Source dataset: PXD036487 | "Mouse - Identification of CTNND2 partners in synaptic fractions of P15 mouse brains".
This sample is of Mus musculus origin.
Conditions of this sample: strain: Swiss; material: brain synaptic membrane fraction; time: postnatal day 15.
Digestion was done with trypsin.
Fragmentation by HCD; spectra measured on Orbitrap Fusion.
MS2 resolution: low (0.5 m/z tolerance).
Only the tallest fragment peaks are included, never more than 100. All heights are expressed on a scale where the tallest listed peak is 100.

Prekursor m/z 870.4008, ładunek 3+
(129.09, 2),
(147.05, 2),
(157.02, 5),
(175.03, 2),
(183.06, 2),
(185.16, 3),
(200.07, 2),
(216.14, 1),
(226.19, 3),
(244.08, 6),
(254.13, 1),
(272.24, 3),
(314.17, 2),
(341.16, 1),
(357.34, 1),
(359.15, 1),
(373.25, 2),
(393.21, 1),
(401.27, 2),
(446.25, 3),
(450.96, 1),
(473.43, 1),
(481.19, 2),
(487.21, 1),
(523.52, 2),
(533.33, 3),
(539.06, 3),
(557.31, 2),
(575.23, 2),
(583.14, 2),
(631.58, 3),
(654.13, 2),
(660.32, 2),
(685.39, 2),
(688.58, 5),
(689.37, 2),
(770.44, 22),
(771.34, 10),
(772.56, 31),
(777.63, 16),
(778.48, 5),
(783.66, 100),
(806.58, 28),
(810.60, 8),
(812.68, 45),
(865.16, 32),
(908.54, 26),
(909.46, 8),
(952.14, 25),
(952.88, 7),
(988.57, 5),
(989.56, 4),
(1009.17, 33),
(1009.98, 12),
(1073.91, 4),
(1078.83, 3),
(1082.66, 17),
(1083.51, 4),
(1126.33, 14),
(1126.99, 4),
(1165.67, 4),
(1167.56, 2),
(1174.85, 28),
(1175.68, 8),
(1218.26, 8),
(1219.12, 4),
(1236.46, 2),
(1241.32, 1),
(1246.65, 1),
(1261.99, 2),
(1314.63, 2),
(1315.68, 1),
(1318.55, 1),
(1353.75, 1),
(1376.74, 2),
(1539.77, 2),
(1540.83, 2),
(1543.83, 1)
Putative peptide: SSSPSFNSSGGAPAGGGQDEGGSASLGRK
ID confidence: almost certain
Mods: none
Theoretical neutral mass: 2608.1750 Da
Matched intensity: 70%
Bond coverage: 11 of 28
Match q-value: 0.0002
Protein match: PDZ domain-containing protein 2 (Pdzd2, E9Q1M1)
Position in protein: 692-720
Assigned peaks: [(481.19, "y10 2+"), (688.58, "y15 2+"), (1543.83, "y17"), (772.56, "y17 2+"), (865.16, "y20 2+"), (908.54, "y21 2+"), (952.14, "y22 2+"), (1009.17, "y23 2+"), (1082.66, "y24 2+"), (1126.33, "y25 2+"), (1174.85, "y26 2+"), (783.66, "y26 3+"), (1218.26, "y27 2+"), (812.68, "y27 3+"), (446.25, "b5"), (1165.67, "y26-H2O 2+"), (777.63, "y26-H2O 3+"), (806.58, "y27-H2O 3+"), (157.02, "b2-H2O"), (244.08, "b3-H2O"), (575.23, "b6-H2O")]